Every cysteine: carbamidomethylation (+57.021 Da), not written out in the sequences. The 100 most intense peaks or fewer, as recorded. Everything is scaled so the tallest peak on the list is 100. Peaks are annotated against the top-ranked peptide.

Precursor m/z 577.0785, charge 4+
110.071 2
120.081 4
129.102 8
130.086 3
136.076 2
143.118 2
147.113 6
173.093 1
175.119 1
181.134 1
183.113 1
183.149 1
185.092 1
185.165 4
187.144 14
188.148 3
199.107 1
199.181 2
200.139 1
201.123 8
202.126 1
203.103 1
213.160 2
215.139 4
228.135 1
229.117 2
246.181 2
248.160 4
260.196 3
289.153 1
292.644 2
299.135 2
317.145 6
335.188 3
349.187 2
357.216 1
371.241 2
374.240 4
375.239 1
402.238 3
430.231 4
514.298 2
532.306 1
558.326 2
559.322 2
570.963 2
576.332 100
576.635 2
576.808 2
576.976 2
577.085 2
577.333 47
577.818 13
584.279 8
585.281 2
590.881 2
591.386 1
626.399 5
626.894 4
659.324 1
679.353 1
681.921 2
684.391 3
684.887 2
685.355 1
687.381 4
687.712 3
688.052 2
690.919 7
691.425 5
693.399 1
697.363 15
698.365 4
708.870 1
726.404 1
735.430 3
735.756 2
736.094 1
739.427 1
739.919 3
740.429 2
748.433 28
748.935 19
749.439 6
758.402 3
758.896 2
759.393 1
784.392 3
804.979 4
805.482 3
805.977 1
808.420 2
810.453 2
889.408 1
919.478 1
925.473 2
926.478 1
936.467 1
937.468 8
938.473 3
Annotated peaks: 147.113 = y1; 246.181 = y2; 590.881 = y10^2; 626.399 = y11^2; 690.919 = y12^2; 748.433 = y13^2; 804.979 = y14^2; 735.430 = y19^3; 584.279 = b5; 292.644 = b5^2; 697.363 = b6; 349.187 = b6^2; 810.453 = b7; 925.473 = b8; 687.381 = b18^3; 129.102 = y1-H2O; 130.086 = y1-NH3; 357.216 = y3-H2O; 681.921 = y12-H2O^2; 739.427 = y13-H2O^2; 739.919 = y13-NH3^2; 679.353 = b6-H2O; 577.085 = precursor^4; 201.123 = internal DL-CO; 229.117 = internal DL; 202.126 = internal DL-CO 13C; 585.281 = b5 13C; 591.386 = y10^2 13C; 687.712 = b18^3 13C; 688.052 = b18^3 13C2; 691.425 = y12^2 13C; 698.365 = b6 13C; 748.935 = y13^2 13C; 749.439 = y13^2 13C2; 805.482 = y14^2 13C; 805.977 = y14^2 13C2; 926.478 = b8 13C
Possible peptides:
* TNRPDLIDEALLRPGRLEVK - confident
Molecular formula: C100H173N31O31; Monoisotopic mass: 2304.2914 Da; Explained intensity: 36%; Backbone bonds with an ion: 9 of 19; Order not fixed by the main ion series: N2-D5, L11-E18

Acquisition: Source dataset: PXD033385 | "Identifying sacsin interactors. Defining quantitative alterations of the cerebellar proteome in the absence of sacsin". Species listed for the study: Homo sapiens and Mus musculus. Enzymatic digestion was performed using trypsin. Tandem mass spectra were obtained by HCD.